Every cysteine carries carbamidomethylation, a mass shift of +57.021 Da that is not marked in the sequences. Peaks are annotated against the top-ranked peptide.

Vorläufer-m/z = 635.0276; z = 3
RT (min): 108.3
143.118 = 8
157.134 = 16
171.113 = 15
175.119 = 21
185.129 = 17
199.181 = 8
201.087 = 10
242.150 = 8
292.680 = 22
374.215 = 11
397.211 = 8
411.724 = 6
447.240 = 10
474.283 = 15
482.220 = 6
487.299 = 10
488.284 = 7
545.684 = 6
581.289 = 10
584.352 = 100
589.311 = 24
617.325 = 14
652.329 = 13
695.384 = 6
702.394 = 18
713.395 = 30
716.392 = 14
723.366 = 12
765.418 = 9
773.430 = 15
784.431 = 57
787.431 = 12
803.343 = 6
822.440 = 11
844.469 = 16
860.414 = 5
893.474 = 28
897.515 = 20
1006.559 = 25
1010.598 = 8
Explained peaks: [(175.119, "y1 +R"), (374.215, "y3 +AQ"), (487.299, "y4 +L"), (584.352, "y5 +P"), (292.680, "y5 2+"), (713.395, "y6 +E"), (784.431, "y7 +A"), (897.515, "y8 +L"), (1010.598, "y9 +L"), (171.113, "b2 +LG"), (242.150, "b3 +A"), (652.329, "b7"), (723.366, "b8 +A"), (822.440, "b9 +V"), (893.474, "b10 +A"), (1006.559, "b11 +L"), (695.384, "y6-H2O"), (143.118, "a2"), (157.134, "AL-CO internal"), (185.129, "AL internal"), (201.087, "EA internal"), (397.211, "PEAV internal")]
Best match: LGAPSPEAVALLAEPLAQR - almost certain
Chemical formula: C85H143N23O26
Matched intensity: 69%
Backbone bonds with an ion: 13 of 18
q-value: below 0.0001

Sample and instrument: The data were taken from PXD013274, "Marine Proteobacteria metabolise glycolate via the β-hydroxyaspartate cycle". The sample was prepared from Paracoccus denitrificans PD1222. Sample conditions: strain: PD1222; material: cells; time: mid-exponential phase; extract: SDS lysate, tryptic peptides (SP3). Digestion enzyme: trypsin. The spectra were recorded on Q Exactive.